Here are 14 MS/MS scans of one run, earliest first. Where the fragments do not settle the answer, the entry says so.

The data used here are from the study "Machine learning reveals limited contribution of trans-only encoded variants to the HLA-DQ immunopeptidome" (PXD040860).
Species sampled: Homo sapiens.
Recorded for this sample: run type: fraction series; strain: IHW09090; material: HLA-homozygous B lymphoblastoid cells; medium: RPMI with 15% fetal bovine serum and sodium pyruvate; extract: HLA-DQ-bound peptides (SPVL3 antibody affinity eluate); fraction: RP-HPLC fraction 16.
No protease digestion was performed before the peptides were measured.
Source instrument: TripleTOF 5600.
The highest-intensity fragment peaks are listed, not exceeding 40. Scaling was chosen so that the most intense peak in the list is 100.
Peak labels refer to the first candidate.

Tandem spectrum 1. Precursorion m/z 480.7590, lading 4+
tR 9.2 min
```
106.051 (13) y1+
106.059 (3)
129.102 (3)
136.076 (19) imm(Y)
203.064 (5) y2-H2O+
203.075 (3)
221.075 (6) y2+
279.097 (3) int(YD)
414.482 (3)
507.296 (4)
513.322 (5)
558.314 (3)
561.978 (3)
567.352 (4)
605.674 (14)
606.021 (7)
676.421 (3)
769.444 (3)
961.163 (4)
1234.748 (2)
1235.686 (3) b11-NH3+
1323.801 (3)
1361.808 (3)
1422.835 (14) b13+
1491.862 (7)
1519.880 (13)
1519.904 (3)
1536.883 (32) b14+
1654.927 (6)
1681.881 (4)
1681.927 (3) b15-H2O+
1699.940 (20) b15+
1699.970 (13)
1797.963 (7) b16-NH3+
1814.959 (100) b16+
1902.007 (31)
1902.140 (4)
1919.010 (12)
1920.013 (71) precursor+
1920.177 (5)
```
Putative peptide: VEEIRRRGGKAVANYDS - 90%
Theoretical neutral mass: 1918.9973 Da
Precursor error: +5.0 ppm

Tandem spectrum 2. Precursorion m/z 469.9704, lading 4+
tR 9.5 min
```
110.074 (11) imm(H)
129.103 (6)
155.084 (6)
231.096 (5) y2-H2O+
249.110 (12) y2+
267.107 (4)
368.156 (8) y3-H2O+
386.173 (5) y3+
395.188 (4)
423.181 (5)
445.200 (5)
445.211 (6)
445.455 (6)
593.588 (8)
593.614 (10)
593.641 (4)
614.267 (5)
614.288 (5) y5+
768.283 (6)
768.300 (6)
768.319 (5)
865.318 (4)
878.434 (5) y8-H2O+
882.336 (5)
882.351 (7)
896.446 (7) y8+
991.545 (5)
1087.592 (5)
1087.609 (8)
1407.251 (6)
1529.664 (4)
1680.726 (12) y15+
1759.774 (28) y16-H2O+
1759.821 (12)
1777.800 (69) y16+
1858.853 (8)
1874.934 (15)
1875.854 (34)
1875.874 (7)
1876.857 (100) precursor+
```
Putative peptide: VPGMHTEDNPGKVEHTE - 90%
Theoretical neutral mass: 1875.8421 Da
Precursor error: +5.5 ppm

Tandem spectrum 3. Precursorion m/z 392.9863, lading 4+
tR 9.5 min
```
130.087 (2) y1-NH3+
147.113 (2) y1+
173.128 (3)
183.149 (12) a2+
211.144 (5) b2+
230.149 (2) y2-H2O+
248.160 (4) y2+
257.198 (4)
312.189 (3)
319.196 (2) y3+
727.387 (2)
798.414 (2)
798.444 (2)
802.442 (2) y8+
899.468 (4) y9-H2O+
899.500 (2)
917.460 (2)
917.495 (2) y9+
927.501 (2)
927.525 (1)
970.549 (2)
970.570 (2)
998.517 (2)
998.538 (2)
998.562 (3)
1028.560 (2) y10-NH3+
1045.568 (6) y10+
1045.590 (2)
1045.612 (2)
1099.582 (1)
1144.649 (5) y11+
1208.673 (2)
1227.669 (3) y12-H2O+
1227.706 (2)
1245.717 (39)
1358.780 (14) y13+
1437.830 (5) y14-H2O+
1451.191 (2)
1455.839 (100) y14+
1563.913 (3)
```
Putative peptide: IPITVKDRAGQAATK - 99%
Theoretical neutral mass: 1567.9046 Da
Precursor error: +7.3 ppm

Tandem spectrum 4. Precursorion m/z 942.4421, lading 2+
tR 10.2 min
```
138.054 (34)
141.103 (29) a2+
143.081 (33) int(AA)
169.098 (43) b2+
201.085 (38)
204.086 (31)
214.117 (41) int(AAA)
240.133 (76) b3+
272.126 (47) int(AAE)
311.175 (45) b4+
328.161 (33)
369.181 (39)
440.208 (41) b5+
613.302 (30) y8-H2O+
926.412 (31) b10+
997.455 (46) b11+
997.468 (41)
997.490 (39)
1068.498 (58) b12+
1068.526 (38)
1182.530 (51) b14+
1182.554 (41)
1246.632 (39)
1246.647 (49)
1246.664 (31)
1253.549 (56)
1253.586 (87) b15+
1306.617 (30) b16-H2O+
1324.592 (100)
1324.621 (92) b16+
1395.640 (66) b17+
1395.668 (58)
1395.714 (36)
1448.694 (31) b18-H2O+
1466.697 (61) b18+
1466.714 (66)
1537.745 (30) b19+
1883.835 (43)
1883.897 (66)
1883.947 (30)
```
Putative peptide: APAAEGGKDEAAGGAAAAAAEAG - 98%
Theoretical neutral mass: 1882.8657 Da
Precursor error: +2.1 ppm

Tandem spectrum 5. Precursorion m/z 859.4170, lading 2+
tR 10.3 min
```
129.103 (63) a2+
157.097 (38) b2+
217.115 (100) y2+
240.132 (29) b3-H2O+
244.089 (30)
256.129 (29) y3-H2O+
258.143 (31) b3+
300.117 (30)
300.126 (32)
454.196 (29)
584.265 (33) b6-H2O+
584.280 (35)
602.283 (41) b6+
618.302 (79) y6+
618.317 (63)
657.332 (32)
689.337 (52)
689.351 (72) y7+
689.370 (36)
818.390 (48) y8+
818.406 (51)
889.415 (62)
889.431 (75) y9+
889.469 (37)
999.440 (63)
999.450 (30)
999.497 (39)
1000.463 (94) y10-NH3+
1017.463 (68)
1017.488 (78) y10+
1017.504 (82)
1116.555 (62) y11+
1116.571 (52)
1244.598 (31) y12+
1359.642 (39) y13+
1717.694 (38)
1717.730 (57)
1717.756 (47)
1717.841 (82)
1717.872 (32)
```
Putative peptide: GVTTDQVQAEAKESGPT - 99%
Theoretical neutral mass: 1716.8166 Da
Precursor error: +1.6 ppm

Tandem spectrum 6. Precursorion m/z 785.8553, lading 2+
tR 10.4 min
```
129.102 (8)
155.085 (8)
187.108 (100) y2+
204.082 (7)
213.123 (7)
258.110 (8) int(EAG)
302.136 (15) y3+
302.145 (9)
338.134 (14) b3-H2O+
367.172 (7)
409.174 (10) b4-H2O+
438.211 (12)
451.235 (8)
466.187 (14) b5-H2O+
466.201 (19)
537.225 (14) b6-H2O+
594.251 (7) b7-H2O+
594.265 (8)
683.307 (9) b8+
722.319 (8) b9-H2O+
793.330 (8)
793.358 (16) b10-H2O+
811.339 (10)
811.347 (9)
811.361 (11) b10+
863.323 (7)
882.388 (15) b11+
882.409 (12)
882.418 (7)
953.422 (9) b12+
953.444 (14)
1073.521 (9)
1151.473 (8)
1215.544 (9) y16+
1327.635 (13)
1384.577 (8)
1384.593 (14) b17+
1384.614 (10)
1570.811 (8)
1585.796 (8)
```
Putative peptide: EPEAGAGAGAAASSAADPA - 90%
Theoretical neutral mass: 1569.6907 Da
Precursor error: +3.4 ppm

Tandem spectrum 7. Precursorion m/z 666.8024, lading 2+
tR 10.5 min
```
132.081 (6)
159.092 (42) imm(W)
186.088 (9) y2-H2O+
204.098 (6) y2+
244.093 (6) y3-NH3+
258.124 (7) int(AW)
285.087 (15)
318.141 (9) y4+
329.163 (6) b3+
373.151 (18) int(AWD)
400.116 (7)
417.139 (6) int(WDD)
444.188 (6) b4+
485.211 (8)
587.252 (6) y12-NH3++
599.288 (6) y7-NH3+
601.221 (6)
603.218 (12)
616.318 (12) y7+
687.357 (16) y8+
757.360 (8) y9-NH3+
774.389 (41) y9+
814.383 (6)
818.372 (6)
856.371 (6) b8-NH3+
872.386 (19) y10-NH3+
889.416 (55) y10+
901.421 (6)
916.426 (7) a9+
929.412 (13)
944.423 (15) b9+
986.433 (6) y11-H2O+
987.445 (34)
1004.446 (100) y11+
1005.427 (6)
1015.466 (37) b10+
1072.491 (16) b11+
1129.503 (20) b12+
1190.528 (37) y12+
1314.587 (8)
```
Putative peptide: AAWDDSARAAGGQG - 99%
Theoretical neutral mass: 1331.5854 Da
Precursor error: +3.6 ppm

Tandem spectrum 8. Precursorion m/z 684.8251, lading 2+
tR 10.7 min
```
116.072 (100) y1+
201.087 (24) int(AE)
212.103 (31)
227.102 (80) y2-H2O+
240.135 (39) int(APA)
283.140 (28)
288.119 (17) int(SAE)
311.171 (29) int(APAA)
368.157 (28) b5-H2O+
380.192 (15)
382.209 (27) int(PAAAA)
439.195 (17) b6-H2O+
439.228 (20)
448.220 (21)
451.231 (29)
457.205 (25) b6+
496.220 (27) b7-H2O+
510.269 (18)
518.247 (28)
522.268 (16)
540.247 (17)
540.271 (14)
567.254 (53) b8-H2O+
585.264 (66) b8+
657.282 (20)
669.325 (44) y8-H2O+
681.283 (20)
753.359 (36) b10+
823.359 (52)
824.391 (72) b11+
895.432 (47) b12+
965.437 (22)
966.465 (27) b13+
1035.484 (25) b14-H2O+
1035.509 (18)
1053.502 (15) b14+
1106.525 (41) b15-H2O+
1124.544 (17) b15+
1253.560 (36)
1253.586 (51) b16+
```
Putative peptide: AGAEGAGAPAAAASAEP - 99%
Theoretical neutral mass: 1367.6317 Da
Precursor error: +2.9 ppm

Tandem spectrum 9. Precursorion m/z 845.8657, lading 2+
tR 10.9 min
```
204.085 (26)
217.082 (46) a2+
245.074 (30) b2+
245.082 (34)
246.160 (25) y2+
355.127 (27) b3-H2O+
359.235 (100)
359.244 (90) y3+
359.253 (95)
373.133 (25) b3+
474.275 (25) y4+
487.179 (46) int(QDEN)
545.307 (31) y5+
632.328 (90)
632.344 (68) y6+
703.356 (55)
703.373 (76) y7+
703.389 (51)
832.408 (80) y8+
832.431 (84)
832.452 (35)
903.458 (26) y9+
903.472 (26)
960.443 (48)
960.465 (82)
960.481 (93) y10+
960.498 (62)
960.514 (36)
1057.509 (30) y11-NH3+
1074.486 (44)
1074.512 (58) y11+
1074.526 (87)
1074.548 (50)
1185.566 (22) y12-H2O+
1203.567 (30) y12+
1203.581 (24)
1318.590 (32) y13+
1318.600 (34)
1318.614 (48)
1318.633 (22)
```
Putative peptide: DEQDENGAEASADLRA - 99%
Theoretical neutral mass: 1689.7078 Da
Precursor error: +5.3 ppm

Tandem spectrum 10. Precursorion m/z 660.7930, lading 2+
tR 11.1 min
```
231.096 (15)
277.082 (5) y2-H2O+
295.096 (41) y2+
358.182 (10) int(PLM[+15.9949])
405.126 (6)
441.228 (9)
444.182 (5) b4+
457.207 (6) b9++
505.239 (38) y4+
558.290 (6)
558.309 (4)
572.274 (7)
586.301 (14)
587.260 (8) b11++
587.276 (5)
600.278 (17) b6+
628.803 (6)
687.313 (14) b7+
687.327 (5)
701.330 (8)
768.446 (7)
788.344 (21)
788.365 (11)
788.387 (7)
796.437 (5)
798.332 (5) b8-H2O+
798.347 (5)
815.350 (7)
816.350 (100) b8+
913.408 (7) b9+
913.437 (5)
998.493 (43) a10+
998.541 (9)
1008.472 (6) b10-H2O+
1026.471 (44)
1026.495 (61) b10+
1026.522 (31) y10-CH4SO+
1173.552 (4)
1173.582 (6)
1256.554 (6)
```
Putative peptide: DDGRGVSEPLM[+15.9949]E - 99%
Theoretical neutral mass: 1319.5663 Da
Precursor error: +3.9 ppm

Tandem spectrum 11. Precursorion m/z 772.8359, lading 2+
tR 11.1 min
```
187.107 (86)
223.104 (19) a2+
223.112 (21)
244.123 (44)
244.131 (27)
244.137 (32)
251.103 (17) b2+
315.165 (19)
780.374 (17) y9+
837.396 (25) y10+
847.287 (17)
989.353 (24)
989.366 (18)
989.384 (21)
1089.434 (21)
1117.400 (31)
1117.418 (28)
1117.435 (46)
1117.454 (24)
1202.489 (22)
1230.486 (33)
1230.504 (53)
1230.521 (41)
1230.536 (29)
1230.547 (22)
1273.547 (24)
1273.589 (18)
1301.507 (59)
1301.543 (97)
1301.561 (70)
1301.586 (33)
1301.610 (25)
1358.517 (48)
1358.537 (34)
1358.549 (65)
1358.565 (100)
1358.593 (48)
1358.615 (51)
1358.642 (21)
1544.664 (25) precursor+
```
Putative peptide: SYDDVQGPAAAAHDAG - 60%

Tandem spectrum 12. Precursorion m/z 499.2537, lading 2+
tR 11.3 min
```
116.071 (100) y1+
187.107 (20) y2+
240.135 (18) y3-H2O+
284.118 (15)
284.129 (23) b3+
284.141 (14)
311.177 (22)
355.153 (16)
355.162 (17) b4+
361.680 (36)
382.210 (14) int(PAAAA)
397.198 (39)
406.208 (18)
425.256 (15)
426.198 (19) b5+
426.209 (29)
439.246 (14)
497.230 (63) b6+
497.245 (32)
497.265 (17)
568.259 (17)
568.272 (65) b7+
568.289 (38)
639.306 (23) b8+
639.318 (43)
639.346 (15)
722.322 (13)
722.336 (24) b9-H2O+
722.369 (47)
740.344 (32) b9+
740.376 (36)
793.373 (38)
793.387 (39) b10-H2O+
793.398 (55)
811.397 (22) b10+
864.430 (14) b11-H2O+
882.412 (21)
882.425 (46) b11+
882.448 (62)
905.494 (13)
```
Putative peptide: DPAAAAAATAAP - 99%
Theoretical neutral mass: 996.4876 Da
Precursor error: +5.2 ppm

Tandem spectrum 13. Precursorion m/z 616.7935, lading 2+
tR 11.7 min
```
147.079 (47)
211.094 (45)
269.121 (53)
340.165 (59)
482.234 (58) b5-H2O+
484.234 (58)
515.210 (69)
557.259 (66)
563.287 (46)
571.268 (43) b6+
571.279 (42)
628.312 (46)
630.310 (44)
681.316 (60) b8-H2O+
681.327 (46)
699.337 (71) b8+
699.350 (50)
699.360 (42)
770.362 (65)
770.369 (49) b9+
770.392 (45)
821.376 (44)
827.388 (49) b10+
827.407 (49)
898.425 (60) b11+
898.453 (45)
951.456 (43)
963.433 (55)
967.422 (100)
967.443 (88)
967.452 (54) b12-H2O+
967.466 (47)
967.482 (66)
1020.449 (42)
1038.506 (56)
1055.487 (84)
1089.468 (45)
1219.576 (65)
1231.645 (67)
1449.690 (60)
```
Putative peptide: EGLEAAGAAGASAAS - 90%
Theoretical neutral mass: 1231.5681 Da
Precursor error: +3.6 ppm

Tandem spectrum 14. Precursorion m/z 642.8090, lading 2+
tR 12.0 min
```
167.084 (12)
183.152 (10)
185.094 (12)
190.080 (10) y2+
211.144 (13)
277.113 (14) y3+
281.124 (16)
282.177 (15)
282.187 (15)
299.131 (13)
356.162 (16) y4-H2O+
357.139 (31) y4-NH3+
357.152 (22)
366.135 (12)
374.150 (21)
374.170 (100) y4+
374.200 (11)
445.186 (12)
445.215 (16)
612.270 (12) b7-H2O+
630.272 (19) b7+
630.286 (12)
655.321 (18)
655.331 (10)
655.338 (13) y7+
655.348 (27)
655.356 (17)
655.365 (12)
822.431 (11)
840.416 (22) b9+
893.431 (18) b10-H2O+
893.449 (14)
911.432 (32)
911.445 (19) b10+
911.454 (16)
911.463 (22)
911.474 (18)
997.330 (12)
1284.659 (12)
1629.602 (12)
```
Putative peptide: LDEGGSAPLAPSNG - 90%
Theoretical neutral mass: 1283.5994 Da
Precursor error: +3.2 ppm